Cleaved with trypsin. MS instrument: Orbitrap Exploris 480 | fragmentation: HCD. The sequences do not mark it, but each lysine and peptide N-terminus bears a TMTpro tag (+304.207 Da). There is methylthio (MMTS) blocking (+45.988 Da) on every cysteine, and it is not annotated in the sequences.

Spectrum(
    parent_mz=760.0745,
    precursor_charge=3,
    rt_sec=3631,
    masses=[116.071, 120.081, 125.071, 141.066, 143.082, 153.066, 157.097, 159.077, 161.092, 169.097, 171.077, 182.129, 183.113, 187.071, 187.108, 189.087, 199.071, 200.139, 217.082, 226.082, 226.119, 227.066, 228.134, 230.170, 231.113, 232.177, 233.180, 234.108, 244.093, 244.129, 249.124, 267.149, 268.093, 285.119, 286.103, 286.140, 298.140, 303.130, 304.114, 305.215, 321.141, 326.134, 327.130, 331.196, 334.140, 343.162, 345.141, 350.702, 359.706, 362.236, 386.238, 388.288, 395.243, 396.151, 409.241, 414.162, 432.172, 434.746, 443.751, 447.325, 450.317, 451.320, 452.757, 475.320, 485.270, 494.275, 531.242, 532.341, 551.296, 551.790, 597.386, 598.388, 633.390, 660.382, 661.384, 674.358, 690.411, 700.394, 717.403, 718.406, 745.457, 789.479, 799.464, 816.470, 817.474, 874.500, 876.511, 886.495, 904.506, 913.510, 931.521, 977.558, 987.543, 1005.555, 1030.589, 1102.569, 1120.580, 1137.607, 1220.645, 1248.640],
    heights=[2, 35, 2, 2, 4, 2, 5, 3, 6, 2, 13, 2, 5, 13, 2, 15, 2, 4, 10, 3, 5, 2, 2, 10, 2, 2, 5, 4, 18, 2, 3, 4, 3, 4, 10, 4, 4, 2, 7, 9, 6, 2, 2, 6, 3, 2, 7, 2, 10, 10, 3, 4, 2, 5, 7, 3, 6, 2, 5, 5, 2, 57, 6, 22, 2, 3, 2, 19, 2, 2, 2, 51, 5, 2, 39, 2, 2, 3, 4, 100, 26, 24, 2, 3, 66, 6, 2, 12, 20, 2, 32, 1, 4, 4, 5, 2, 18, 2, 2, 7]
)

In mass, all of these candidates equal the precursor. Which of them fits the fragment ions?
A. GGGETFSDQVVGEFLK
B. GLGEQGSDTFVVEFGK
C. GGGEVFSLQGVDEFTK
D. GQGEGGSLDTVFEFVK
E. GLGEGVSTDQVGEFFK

E, sequence GLGEGVSTDQVGEFFK. Series b and y, matched ions: 2 for A, 5 for B, 2 for C, 2 for D and 16 for E.

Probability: 99%
Fragment matches: 718.406 (b5) | 817.474 (b6) | 451.320 (y1) | 598.388 (y2) | 661.384 (b4) | 120.081 (imm(F)) | 931.521 (y5) | 745.457 (y3) | 789.479 (a6) | 475.320 (b2) | 904.506 (b7) | 532.341 (b3) | 244.093 (internal DQ) | 1120.580 (b9) | 189.087 (internal ST) | 171.077 (internal ST-H2O) | 187.071 (internal GE) | 886.495 (b7-H2O) | 286.103 (internal STD-H2O) | 217.082 (internal TD) | 362.236 (b1) | 305.215 (tag ion) | 1248.640 (b10) | 345.141 (internal TDQ) | 304.114 (internal STD) | 161.092 (internal ST-CO) | 432.172 (internal STDQ) | 874.500 (y4) | 226.119 (internal GVS-H2O) | 633.390 (a4) | 157.097 (internal GV) | 447.325 (a2) | 1030.589 (y6) | 200.139 (internal QV-CO) | 286.140 (internal EGV) | 1005.555 (b8) | 987.543 (b8-H2O) | 334.140 (internal GEF) | 700.394 (b5-H2O) | 159.077 (internal GE-CO) | 876.511 (a7) | 799.464 (b6-H2O) | 199.071 (internal TD-H2O) | 169.097 (internal VS-H2O) | 1220.645 (a10) | 690.411 (a5) | 244.129 (internal GVS) | 187.108 (internal VS) | 327.130 (internal TDQ-H2O) | 1102.569 (b9-H2O) | 913.510 (y5-H2O) | 228.134 (internal QV) | 343.162 (internal DQV) | 977.558 (a8)